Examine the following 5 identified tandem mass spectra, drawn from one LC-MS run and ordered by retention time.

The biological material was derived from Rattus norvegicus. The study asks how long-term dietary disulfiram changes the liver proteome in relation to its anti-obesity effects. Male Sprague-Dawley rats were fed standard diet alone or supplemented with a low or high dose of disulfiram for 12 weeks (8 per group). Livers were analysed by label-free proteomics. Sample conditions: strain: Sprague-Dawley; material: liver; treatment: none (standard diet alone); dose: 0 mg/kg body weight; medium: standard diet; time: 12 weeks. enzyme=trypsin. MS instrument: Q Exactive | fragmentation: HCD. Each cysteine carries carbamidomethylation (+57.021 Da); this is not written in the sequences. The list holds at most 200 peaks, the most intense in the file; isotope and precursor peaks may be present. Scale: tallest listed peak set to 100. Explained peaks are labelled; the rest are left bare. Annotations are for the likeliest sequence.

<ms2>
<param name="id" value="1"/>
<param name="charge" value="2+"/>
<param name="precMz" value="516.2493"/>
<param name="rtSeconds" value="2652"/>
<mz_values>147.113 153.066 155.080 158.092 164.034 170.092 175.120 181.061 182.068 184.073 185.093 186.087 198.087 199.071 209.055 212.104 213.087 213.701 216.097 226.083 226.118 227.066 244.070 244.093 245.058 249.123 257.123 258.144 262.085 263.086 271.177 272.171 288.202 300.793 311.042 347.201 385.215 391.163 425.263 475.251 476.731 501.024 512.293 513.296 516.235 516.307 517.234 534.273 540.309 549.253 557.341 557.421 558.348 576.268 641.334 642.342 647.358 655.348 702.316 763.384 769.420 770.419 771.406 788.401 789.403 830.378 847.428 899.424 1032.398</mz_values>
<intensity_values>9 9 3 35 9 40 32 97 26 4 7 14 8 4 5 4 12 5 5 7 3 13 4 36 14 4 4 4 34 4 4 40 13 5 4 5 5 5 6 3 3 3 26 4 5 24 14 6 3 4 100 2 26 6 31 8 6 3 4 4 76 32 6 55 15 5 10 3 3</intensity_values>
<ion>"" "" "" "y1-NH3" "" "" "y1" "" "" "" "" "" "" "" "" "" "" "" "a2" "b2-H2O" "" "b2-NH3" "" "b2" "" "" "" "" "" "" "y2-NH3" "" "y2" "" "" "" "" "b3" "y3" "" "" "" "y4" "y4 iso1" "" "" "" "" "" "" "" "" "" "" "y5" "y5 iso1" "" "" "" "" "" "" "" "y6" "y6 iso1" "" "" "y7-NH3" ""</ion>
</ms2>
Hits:
1. DQFESHLR	secure, 99%

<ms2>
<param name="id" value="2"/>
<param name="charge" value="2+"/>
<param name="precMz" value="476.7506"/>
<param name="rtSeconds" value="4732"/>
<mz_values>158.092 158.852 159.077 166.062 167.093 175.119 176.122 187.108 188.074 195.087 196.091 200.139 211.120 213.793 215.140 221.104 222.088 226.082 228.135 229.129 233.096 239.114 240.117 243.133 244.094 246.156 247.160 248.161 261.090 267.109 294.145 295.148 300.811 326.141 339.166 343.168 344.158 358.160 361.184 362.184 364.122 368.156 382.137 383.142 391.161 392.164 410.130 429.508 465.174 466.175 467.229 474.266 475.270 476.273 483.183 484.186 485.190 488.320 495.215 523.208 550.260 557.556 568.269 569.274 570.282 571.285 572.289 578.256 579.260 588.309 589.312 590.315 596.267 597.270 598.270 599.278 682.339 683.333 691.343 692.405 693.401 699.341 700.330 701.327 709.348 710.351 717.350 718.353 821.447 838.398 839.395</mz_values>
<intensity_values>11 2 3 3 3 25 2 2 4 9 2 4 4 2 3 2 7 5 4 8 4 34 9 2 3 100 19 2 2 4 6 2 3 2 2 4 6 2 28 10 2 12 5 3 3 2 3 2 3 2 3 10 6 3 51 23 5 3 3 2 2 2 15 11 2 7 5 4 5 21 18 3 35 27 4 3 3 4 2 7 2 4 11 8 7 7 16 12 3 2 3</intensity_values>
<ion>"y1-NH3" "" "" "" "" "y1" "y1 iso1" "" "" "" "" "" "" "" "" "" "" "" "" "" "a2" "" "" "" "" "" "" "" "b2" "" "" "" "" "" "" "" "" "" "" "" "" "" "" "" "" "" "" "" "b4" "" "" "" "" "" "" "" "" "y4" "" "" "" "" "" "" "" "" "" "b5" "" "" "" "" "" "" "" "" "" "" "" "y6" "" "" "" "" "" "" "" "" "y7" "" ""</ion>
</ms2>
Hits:
1. MEGFIVTR	probable, 90%
Probably co-isolated: THEDILENLDAR/3 at m/z 475.90, with b2 239.114, y2 246.156, y3 361.184, b3 368.156, y4 474.266, b4 483.183, y5 588.309, b5 596.267, b6 709.348, y6 717.350

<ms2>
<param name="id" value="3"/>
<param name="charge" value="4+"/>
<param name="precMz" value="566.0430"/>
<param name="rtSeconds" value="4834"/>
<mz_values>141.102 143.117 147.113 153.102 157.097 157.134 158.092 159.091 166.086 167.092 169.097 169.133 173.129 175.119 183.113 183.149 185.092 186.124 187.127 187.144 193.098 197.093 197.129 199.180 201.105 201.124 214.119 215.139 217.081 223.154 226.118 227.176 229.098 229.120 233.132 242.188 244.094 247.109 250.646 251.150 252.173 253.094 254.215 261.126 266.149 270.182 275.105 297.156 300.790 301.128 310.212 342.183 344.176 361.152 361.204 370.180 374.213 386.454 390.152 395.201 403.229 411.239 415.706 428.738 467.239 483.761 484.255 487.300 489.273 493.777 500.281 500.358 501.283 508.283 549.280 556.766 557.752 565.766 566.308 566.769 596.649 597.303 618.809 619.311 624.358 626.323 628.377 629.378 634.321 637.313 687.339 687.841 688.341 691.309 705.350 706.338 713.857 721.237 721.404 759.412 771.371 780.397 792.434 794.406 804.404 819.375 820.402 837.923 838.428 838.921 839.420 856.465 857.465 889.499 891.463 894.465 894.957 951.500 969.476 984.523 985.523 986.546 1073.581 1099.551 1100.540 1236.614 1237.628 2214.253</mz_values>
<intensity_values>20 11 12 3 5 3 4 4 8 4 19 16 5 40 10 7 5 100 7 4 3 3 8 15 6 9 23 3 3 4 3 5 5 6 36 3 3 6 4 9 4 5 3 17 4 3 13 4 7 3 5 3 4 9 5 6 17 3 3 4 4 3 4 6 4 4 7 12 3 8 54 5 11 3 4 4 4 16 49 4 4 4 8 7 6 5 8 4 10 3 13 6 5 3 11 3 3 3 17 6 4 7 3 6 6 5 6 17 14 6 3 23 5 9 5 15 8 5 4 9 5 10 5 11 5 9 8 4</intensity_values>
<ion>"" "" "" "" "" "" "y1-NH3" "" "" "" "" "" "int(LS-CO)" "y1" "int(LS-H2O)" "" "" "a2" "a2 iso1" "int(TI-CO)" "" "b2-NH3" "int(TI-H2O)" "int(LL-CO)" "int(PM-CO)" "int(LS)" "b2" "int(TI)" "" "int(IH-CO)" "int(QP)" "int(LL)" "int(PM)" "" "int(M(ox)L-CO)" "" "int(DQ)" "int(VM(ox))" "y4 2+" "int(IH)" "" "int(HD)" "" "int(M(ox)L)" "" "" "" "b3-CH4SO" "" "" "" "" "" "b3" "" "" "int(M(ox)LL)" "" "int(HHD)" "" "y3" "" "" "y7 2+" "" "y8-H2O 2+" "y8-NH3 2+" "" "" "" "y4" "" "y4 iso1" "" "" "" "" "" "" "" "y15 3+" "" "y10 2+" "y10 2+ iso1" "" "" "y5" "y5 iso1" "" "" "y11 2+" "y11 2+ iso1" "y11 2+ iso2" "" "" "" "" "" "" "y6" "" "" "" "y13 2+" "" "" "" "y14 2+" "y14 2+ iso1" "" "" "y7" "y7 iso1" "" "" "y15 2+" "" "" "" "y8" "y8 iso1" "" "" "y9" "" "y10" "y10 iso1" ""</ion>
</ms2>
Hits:
1. NVM(ox)LLSTIHHDQPMKPLDR	secure, 99%

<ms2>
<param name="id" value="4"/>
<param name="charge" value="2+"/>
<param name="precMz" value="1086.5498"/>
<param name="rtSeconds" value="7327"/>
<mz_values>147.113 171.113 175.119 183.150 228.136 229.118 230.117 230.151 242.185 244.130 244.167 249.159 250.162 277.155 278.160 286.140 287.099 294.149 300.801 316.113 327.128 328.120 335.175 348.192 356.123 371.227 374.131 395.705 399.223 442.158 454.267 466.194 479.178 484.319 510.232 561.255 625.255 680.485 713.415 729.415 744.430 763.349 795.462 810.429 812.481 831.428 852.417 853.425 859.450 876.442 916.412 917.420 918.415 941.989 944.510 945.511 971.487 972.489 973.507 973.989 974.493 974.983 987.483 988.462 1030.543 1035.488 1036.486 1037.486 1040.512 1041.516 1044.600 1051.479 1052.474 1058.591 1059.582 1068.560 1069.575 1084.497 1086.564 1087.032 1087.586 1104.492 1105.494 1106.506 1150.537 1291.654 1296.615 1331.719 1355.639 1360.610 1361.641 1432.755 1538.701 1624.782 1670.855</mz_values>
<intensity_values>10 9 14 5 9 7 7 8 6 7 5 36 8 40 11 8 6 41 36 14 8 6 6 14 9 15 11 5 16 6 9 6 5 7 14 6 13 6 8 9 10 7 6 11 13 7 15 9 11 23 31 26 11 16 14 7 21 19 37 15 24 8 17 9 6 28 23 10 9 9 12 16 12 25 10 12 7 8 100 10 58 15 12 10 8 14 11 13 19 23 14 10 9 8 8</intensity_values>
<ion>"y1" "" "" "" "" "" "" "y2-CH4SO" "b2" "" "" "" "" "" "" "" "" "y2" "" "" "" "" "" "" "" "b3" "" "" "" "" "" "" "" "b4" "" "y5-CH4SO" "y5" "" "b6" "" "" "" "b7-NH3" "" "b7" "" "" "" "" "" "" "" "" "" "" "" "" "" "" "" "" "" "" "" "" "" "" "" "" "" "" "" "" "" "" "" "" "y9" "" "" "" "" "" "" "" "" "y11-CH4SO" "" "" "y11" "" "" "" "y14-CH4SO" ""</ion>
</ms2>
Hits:
1. IKELTQVFEFQLASEDM(ox)K	probable, 90%
Probably co-isolated: IYAEDPDNNFMPGAGPLVHLSTPPPDM(ox)STR/3 at m/z 1085.84, with y1 175.119, b2 277.155, b3 348.192, y4 510.232, y8 916.412, y10 1104.492

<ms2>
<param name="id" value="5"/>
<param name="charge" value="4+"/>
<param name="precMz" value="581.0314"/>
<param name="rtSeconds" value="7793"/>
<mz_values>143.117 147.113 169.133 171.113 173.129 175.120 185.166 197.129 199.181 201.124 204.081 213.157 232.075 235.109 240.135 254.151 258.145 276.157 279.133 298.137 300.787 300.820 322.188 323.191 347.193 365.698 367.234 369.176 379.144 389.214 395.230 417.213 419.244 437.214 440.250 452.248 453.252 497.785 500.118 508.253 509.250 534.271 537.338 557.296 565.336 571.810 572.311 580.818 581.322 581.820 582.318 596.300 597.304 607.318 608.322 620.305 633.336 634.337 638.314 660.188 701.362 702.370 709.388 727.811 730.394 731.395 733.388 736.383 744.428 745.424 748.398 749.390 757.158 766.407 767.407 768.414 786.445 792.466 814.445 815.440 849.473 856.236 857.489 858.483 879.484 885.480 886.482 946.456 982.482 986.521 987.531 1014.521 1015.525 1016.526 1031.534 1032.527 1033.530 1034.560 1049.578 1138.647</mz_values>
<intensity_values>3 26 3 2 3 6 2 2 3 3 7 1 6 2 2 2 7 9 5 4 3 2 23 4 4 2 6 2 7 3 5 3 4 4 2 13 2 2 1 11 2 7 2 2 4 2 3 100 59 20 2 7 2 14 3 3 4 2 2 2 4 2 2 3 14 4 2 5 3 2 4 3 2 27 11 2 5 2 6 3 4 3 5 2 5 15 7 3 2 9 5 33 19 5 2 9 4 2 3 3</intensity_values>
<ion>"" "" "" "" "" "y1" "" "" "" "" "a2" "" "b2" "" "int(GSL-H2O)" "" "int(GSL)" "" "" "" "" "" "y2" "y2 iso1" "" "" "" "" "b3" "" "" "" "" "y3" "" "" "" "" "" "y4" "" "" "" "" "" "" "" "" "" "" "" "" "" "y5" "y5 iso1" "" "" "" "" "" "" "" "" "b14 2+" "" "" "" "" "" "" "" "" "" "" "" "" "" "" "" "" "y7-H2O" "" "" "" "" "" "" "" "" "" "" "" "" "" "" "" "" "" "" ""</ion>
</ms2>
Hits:
1. CAFMGSLAHGHVADFLVADFR	probable, 90%